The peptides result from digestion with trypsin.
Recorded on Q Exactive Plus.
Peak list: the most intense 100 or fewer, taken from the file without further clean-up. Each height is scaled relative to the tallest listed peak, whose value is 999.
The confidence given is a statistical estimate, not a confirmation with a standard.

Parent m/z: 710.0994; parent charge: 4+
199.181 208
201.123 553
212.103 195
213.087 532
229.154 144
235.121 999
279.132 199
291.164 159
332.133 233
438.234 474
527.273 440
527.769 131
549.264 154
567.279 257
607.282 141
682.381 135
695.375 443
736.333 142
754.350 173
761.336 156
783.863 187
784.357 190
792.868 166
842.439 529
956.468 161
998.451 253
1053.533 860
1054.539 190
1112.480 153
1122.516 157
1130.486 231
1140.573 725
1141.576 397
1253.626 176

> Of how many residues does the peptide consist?
Length: 25 residues.

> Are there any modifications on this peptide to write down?
None to report.

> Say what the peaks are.
291.164 → y3 +GSK
438.234 → y4 +F
567.279 → y5 +E
695.375 → y6 +K
842.439 → y7 +F
956.468 → y8 +N
1053.533 → y9 +P
527.273 → y9++
1140.573 → y10 +S
235.121 → b2 +HP
607.282 → b6
754.350 → b7 +F
1130.486 → b10 +FDN
736.333 → b13++ +HFG
792.868 → b14++ +L
549.264 → y5-H2O
332.133 → b3-H2O
998.451 → b9-H2O
1112.480 → b10-H2O
783.863 → b14-H2O++
201.123 → internal-LS
212.103 → internal-PN
213.087 → internal-PD
1054.539 → y9 M+1
1141.576 → y10 M+1

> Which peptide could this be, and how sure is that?
HPDLSGFFDNHFGLISPNFKEFGSK, 0.99

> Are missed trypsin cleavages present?
Yes, 1: after K20.

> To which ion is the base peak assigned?
Assignment for m/z 235.121: b2, i.e. the first 2 residues (HP), charge 1+.

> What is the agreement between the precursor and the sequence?
Computed m/z 710.0975, giving +2.7 ppm error.